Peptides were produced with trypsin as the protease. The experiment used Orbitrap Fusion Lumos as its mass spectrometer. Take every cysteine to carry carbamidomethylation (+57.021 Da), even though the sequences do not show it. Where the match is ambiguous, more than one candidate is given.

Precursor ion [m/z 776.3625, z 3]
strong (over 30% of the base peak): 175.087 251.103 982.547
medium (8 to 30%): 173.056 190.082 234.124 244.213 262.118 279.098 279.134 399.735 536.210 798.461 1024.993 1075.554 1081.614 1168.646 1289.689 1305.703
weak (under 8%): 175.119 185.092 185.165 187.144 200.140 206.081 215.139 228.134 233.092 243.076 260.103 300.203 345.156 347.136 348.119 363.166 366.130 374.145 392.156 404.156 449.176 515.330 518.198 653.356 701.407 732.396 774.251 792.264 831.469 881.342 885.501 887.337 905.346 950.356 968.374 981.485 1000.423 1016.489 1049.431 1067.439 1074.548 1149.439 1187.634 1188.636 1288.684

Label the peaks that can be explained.
| m/z | ion |
|---|---|
| 175.12 | y1 |
| 185.09 | int PS |
| 200.14 | int QV-CO |
| 228.13 | int QV |
| 251.10 | a2 |
| 279.10 | b2 |
| 348.12 | b3-H2O |
| 366.13 | b3 |
| 399.74 | y6++ |
| 515.33 | y4 |
| 653.36 | y11++ |
| 701.41 | y5 |
| 798.46 | y6 |
| 885.50 | y7 |
| 981.49 | y16++ |
| 982.55 | y8 |
| 1016.49 | y17-NH3++ |
| 1024.99 | y17++ |
| 1081.61 | y9 |
| 1168.65 | y10 |
| 1288.68 | y11-NH3 |
| 1305.70 | y11 |

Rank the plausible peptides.
DYSSEYNYHSVPSPWLQVR, probability 0.99

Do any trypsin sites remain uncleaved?
Missed sites: 0.

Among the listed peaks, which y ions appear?
y1, y4, y5, y6, y7, y8, y9, y10, y11, y16 and y17.